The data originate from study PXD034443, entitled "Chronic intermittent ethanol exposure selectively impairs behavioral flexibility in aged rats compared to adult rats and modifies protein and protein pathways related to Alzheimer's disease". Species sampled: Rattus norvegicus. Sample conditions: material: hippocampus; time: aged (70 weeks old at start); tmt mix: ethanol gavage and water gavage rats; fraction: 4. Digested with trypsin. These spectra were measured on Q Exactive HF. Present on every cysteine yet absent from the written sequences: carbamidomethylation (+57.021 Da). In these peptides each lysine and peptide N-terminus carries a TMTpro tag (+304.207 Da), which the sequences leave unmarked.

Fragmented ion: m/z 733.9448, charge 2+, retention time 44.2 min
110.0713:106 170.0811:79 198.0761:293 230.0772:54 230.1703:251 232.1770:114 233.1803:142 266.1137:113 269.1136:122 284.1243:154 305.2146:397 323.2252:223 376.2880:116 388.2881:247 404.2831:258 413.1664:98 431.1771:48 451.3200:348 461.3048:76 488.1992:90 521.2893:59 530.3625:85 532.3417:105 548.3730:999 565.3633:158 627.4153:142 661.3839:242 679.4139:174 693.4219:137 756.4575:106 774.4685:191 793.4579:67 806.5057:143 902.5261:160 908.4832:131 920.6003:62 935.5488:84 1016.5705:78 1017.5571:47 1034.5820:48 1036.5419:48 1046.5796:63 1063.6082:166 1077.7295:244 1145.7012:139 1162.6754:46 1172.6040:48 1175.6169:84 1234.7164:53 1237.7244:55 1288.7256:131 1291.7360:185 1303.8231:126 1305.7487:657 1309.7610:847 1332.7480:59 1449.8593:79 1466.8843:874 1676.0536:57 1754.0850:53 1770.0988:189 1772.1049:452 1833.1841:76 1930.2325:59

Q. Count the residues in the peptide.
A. It has 7 residues.

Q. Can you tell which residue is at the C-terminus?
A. Lysine [K].

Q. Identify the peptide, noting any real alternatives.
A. VQEIQNK (confidence 85%); or VQELQNK (confidence 10%)

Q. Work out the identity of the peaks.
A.
| m/z | ion |
|---|---|
| 451.3200 | y(1) |
| 565.3633 | y(2) |
| 693.4219 | y(3) |
| 806.5057 | y(4) |
| 935.5488 | y(5) |
| 1063.6082 | y(6) |
| 404.2831 | b(1) |
| 532.3417 | b(2) |
| 661.3839 | b(3) |
| 774.4685 | b(4) |
| 902.5261 | b(5) |
| 1016.5705 | b(6) |
| 1046.5796 | y(6)-NH3 |
| 756.4575 | b(4)-H2O |
| 376.2880 | a(1) |
| 1466.8843 | parent |
| 305.2146 | intact tag |